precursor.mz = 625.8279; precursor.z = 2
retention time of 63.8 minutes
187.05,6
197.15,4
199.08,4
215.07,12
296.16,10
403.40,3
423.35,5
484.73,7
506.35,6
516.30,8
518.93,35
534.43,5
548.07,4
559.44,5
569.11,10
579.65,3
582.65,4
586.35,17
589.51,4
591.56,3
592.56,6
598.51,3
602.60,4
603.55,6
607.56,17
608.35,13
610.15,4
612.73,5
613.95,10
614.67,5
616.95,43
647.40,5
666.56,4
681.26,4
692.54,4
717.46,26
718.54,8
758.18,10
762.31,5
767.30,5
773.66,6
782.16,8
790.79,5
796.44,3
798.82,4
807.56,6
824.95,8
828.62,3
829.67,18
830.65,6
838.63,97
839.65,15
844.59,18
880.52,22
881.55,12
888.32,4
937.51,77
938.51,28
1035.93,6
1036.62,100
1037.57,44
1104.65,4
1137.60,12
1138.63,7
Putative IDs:
* ITVGYMYYLK, 99%
Monoisotopic mass: 1249.6417 Da
Precursor mass error: -0.3 ppm
Share of listed intensity explained: 57%
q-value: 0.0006
Matched peaks: 423.35 [y3], 586.35 [y4], 717.46 [y5], 880.52 [y6], 937.51 [y7], 1036.62 [y8], 518.93 [y8 2+], 1137.60 [y9], 215.07 [b2], 534.43 [b5], 1104.65 [b9], 197.15 [b2-H2O], 296.16 [b3-H2O], 516.30 [b5-H2O], 647.40 [b6-H2O], 506.35 [a5], 616.95 [parent-H2O 2+], 718.54 [y5 isotope], 881.55 [y6 isotope], 938.51 [y7 isotope], 1037.57 [y8 isotope], 1138.63 [y9 isotope]

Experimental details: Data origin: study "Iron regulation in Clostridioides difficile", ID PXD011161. Sample origin: Clostridioides difficile 050-P50-2011. Experimental condition: material: cells (cytoplasmic proteome); genotype: wild type; treatment: low iron; dose: 0.2 µM iron; time: exponential growth phase; medium: Clostridium difficile minimal medium (CDMM). Proteolytic enzyme: trypsin. The instrument was LTQ Orbitrap Elite, and the fragmentation method was CID. Expect fragment mass errors of up to 0.5 m/z.